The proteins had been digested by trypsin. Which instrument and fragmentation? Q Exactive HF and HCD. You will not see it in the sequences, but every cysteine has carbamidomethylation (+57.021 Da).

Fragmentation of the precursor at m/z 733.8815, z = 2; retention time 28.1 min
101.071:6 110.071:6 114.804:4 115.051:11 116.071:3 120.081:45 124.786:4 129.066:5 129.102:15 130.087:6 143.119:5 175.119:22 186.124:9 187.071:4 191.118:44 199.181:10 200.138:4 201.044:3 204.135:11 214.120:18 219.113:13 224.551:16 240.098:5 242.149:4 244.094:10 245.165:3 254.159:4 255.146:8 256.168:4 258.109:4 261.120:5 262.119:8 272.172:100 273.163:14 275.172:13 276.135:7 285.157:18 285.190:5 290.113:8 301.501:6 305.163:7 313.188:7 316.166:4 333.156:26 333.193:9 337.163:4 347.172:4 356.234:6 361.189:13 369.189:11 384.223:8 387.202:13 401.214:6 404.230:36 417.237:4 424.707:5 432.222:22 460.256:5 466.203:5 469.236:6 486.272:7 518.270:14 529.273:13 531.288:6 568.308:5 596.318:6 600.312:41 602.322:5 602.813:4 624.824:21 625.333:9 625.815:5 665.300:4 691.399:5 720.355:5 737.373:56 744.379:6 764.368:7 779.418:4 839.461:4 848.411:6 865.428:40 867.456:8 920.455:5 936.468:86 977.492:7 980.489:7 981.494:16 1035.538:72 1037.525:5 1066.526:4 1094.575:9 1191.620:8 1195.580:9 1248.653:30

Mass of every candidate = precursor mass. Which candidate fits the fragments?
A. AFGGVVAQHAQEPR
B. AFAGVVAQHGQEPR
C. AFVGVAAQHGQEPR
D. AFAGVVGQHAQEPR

The answer is A. The matched b and y ions number 23 for A, 10 for B, 9 for C and 15 for D.

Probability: 99%
Ions assigned: 272.172 [y2] | 936.468 [y8] | 1035.538 [y9] | 737.373 [y6] | 120.081 [immonium F] | 191.118 [a2] | 600.312 [y5] | 865.428 [y7] | 404.230 [a5] | 1248.653 [y12] | 333.156 [b4] | 432.222 [b5] | 175.119 [y1] | 624.824 [y12++] | 214.120 [int(GGV)] | 518.270 [y9++] | 529.273 [y4] | 219.113 [b2] | 361.189 [int(FGGV)] | 1195.580 [b12] | 867.456 [b9] | 262.119 [int(FGG)] | 1191.620 [y11] | 255.146 [y2-NH3] | 313.188 [int(GGVV)] | 276.135 [b3] | 305.163 [a4] | 110.071 [immonium H] | 848.411 [y7-NH3] | 596.318 [y11++] | 101.071 [immonium Q] | 401.214 [y3] | 531.288 [b6] | 424.707 [y7-NH3++] | 240.098 [int(QE-H2O)] | 466.203 [int(HAQE)] | 602.322 [b7] | 720.355 [y6-NH3] | 337.163 [int(AQH)] | 258.109 [int(QE)] | 1066.526 [b11] | 256.168 [int(GVV)]
Probable second peptide in the scan: GGEQLDSSTTTLAGK, charge 2, m/z 732.86; its peaks: 115.051 [b2] | 204.135 [y2] | 244.094 [b3] | 275.172 [y3] | 691.399 [y7] | 980.489 [y10]